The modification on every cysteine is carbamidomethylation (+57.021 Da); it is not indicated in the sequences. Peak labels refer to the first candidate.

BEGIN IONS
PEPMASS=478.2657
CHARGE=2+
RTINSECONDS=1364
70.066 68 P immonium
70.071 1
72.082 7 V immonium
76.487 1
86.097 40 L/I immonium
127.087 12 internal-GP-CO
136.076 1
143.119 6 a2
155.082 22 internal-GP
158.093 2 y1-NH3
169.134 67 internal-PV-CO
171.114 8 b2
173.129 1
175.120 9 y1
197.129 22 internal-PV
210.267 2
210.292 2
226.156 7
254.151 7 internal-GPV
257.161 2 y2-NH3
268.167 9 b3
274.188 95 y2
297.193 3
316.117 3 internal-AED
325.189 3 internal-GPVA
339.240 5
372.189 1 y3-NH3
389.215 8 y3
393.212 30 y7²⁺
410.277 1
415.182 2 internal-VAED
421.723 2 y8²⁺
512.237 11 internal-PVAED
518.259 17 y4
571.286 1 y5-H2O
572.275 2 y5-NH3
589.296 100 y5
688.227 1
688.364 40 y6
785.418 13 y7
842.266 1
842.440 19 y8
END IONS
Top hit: LGPVAEDVR (prob. 0.99)
Molecular formula: C41H70N12O14
Calculated monoisotopic mass: 954.5134 Da
Mass error: +3.6 ppm
Share of listed intensity explained: 96%
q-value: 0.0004
From protein: Apolipoprotein A-IV (APOA4, A0A8M1FT95)
Residues: 267-275
Neutral mass: 954.517 Da
Order not shown by the fragments: none

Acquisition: Taxon: Ursus arctos arctos. Digestion enzyme: trypsin. These are HCD spectra acquired on Q Exactive HF.